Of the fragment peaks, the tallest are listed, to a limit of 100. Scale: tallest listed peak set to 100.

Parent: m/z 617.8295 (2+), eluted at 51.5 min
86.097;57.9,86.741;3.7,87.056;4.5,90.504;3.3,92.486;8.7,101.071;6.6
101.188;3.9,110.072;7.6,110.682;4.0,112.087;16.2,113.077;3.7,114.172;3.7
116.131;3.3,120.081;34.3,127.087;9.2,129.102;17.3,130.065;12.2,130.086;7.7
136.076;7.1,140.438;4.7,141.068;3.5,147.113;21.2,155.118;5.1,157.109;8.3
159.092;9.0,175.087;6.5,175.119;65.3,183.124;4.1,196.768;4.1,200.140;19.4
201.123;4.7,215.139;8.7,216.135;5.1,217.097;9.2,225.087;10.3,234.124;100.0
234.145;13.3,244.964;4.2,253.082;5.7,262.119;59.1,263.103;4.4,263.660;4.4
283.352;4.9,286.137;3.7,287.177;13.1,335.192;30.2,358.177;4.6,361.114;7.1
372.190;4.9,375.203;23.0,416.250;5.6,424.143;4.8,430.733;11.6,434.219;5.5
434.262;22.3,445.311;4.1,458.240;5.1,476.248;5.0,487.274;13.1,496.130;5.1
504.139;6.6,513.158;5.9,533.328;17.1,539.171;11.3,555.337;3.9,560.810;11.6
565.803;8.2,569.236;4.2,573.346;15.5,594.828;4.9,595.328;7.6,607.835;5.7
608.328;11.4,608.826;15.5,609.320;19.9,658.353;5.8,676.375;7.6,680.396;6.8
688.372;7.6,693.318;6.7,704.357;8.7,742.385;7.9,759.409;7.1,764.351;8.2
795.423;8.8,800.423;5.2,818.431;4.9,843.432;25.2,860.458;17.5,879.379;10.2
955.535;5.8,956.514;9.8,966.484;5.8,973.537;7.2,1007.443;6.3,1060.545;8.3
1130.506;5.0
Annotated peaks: 175.119 [y1] | 573.346 [y4] | 688.372 [y5] | 759.409 [y6] | 860.458 [y7] | 430.733 [y7(2+)] | 973.537 [y8] | 487.274 [y8(2+)] | 560.810 [y9(2+)] | 262.119 [b2] | 375.203 [b3] | 476.248 [b4] | 1060.545 [b9] | 157.109 [y1-18] | 555.337 [y4-18] | 742.385 [y6-17] | 843.432 [y7-17] | 955.535 [y8-18] | 956.514 [y8-17] | 358.177 [b3-17] | 458.240 [b4-18] | 87.056 [a1] | 234.124 [a2] | 608.826 [p-18(2+)] | 609.320 [p-17(2+)] | 215.139 [int(IT)] | 86.097 [imm. L/I] | 112.087 [imm. R-17] | 120.081 [imm. F]
Top hit: NFITADELRR (confidence 0.99)
Error: -1.7 ppm; Backbone bonds with an ion: 7 of 9; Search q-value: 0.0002
Further peaks fit a co-eluting peptide: NLQDAMQVC(cam)R [z=2] - 434.219 [y3] | 693.318 [y5] | 764.351 [y6] | 879.379 [y7] | 1007.443 [y8]

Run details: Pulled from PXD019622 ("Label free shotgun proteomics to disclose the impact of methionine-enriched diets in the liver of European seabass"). This one is from Dicentrarchus labrax. Sample conditions: material: liver; time: 85 days of feeding. Proteins were proteolysed with trypsin. Spectrometer: Q Exactive.